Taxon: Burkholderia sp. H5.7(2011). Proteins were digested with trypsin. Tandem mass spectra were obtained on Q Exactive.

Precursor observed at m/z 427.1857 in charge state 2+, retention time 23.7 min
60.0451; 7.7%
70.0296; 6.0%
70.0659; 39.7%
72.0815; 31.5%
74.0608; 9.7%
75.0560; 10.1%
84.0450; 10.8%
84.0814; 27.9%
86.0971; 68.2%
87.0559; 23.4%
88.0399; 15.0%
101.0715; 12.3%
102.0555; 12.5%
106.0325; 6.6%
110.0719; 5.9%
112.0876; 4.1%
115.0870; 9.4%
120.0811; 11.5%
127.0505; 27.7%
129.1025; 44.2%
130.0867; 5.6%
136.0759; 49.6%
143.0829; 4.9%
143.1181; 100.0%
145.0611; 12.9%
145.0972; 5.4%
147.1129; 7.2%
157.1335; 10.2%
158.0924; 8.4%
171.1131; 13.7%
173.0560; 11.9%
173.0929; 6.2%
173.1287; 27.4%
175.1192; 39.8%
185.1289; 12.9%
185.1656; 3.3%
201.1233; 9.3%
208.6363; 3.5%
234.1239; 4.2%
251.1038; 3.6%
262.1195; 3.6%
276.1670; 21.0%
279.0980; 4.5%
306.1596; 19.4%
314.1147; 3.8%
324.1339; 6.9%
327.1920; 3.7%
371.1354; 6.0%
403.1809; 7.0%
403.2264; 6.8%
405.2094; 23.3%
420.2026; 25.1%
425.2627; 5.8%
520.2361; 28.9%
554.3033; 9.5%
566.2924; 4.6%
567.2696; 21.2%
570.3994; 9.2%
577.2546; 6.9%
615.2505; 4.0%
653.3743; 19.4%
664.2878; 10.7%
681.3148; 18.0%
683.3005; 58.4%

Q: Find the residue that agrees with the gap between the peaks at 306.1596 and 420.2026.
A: A residue mass of 114.0429, that of asparagine (N), matches the observed gap of 114.0430.

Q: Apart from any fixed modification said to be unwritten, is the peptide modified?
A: No modifications to list.

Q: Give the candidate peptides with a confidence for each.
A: GDNFNMR
Confidence in the match: firm
Competing matches: none close

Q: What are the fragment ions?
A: 87.0559 imm(N) | 88.0399 imm(D) | 112.0876 imm(R-17) | 120.0811 imm(F) | 145.0611 a(2) | 158.0924 y(1)-17 | 173.0560 b(2) | 175.1192 y(1) | 306.1596 y(2) | 403.1809 y(3)-17 | 420.2026 y(3) | 567.2696 y(4) | 664.2878 y(5)-17 | 681.3148 y(5)

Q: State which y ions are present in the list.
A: y1, y2, y3, y4 and y5.

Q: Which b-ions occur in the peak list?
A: b2.

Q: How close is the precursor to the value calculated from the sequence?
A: The theoretical m/z is 427.1847, which gives an error of +2.4 ppm.